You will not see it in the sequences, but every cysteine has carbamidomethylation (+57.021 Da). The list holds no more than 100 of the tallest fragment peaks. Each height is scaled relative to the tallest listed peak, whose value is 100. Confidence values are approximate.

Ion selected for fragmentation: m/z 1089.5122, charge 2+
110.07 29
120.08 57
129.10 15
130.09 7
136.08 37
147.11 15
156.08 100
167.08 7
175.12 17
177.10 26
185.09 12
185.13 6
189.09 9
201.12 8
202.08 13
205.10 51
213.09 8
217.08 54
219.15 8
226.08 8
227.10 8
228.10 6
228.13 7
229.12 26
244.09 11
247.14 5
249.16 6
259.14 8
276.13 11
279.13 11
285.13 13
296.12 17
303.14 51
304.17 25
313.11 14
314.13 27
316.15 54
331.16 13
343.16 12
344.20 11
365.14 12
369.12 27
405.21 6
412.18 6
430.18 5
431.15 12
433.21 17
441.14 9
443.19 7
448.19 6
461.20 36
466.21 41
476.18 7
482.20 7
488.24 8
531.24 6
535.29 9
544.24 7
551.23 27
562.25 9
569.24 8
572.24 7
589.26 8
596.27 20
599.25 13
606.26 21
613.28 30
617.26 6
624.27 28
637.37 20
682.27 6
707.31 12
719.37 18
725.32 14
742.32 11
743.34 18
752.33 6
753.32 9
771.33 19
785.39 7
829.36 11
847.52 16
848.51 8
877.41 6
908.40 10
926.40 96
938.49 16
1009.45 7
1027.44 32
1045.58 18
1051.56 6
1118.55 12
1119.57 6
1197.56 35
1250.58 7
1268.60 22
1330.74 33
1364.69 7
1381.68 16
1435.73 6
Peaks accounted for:
  156.08 y1
  303.14 y2
  466.21 y3
  613.28 y4
  742.32 y5
  829.36 y6
  926.40 y7
  1197.56 y10
  1268.60 y11
  1381.68 y12
  205.10 b2
  304.17 b3
  433.21 b4
  285.13 y2-H2O
  908.40 y7-H2O
  1009.45 y8-H2O
  1250.58 y11-H2O
  617.26 b6-NH3
  177.10 a2
  405.21 a4
  167.08 int(PS-H2O)
  185.09 int(PS)
  185.13 int(LA)
  189.09 int(SE-CO)
  201.12 int(VE-CO)
  202.08 int(NS)
  217.08 int(SE)
  219.15 int(FV-CO)
  226.08 int(EN-H2O)
  229.12 int(VE)
  244.09 int(EN)
  247.14 int(FV)
  296.12 int(PSE-H2O)
  314.13 int(PSE)
  343.16 int(VEN)
  365.14 int(NSY)
  461.20 int(PSEF)
  624.27 int(PSEFY)
  771.33 int(PSEFYF)
  110.07 immonium H
  120.08 immonium F
  136.08 immonium Y
Top hit: GFVENSYLAGLTPSEFYFH, 99%
Modifications: none
Monoisotopic mass: 2177.0106 Da
Backbone bonds with an ion: 13 of 18
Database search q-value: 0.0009
Measured neutral mass: 2177.010 Da
Termini: one end was not made by the enzyme

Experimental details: The study's record names Spodoptera frugiperda and Trichoplusia ni. Experimental condition: strain: Sf21; material: cells; extract: tryptic peptides, high pH reversed-phase prefractionated; method: MaxQuant Andromeda peak list, HCD FTMS. The peptides result from digestion with trypsin. The peak lists were processed by MaxQuant, which moves fragments of known charge to their 1+ m/z.